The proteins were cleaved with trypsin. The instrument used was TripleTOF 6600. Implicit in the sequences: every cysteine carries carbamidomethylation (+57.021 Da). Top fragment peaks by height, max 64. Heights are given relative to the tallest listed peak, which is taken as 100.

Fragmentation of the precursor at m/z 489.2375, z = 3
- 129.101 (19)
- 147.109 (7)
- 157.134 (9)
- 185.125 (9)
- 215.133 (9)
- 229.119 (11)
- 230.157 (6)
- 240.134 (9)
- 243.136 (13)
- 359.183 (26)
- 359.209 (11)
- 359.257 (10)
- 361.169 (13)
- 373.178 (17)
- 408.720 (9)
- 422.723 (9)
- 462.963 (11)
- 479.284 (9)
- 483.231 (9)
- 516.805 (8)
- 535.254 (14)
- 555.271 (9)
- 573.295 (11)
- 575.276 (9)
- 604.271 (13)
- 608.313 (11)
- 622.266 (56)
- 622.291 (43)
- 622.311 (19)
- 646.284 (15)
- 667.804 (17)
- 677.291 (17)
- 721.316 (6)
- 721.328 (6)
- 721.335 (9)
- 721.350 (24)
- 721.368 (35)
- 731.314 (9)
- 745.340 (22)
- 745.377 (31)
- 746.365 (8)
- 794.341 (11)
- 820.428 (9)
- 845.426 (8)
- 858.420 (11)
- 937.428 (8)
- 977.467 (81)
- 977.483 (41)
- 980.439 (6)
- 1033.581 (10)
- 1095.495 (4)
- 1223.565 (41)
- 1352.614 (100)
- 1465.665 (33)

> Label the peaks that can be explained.
y1 at 147.11, y4 at 535.25, y5 at 622.29, y6 at 721.35, y6 2+ at 361.17, y7 at 820.43, y8 at 980.44, y9 at 1095.50, y10 at 1223.57, y11 at 1352.61, b2 at 243.14, b5 at 646.28, b6 at 745.34, b6 2+ at 373.18, b7 2+ at 422.72, y1-H2O at 129.10, y5-H2O at 604.27, y11-H2O 2+ at 667.80, a2 at 215.13, precursor-H2O 3+ at 483.23

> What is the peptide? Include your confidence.
IEKDCVVSCVEK
Probability correct: 99%
Other contenders: none

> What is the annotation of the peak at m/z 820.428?
The peak at m/z 820.428 is y7: the last 7 residues (VVSCVEK), charge 1+.

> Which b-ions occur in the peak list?
b2, b5, b6 and b7.

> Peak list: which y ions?
y1, y4, y5, y6, y7, y8, y9, y10 and y11.

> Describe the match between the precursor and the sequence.
Taking 489.2390 as the calculated m/z, the error equals -3.1 ppm.